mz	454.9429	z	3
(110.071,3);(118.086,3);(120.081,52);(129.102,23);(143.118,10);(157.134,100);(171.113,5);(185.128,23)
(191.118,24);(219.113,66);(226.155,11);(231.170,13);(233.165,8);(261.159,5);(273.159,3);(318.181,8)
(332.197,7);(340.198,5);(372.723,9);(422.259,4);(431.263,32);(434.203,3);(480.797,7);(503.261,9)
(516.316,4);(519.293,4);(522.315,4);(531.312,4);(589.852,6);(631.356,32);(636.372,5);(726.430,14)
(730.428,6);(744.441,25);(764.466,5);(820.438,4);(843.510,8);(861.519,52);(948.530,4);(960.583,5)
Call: ALFAVPKNYKLV
Reliability: almost certain, 99%
Calculated mass: 1361.8071 Da
Bond coverage: 8 of 11
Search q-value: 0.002
Taxon: Homo sapiens
Precursor neutral mass: 1361.807 Da
Residues the ladder does not order: A1-L2, N8-K10
Labelled peaks: 118.086 y1; 231.170 y2; 636.372 y5; 764.466 y6; 861.519 y7; 431.263 y7^2; 960.583 y8; 480.797 y8^2; 516.316 y9^2; 589.852 y10^2; 185.128 b2; 332.197 b3; 157.134 a2; 143.118 internal AV-CO; 171.113 internal AV; 191.118 internal FA-CO; 219.113 internal FA; 226.155 internal PK; 233.165 internal LF-CO; 261.159 internal LF; 318.181 internal FAV; 340.198 internal PKN; 503.261 internal PKNY; 519.293 internal NYKL; 631.356 internal PKNYK; 744.441 internal PKNYKL; 120.081 immonium F

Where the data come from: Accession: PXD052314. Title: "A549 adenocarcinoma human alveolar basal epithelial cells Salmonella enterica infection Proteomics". Organisms in this study: Escherichia coli and Homo sapiens. Experimental condition: strain: A549; material: cells. The peptides were not produced by a protease digestion step. The spectra come from Orbitrap Exploris 480, and fragmentation was by HCD.